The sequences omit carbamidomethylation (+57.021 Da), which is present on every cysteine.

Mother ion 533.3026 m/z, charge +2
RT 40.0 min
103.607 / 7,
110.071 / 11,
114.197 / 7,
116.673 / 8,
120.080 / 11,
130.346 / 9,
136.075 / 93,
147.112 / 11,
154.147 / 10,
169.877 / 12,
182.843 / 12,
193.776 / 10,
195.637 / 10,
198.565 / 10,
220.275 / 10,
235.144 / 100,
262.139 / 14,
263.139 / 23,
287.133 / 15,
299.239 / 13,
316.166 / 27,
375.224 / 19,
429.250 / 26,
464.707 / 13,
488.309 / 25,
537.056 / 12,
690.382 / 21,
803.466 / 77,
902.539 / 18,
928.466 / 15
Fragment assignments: 235.14 [a2], 136.08 [immonium Y], 803.47 [y6], 316.17 [internal-LW(ox)], 429.25 [internal-LW(ox)L], 488.31 [y4], 263.14 [b2], 690.38 [y5], 375.22 [y3], 902.54 [y7], 262.14 [y2], 147.11 [y1]
Shortlist:
1) YVLW(ox)LIDK, probability 90%
Calculated mass: 1064.5906 Da | Matched intensity: 70% | Bonds covered: 7 of 7 | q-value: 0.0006 | Species: Flavobacterium johnsoniae | Observed mass: 1064.591 Da

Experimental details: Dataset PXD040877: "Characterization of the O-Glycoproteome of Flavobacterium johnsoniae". The biological material was derived from Flavobacterium johnsoniae UW101. Experimental condition: strain: UW101; extract: SDS-PAGE gel bands, trypsin digest. Protease: trypsin. Instrument used: Orbitrap Fusion Lumos.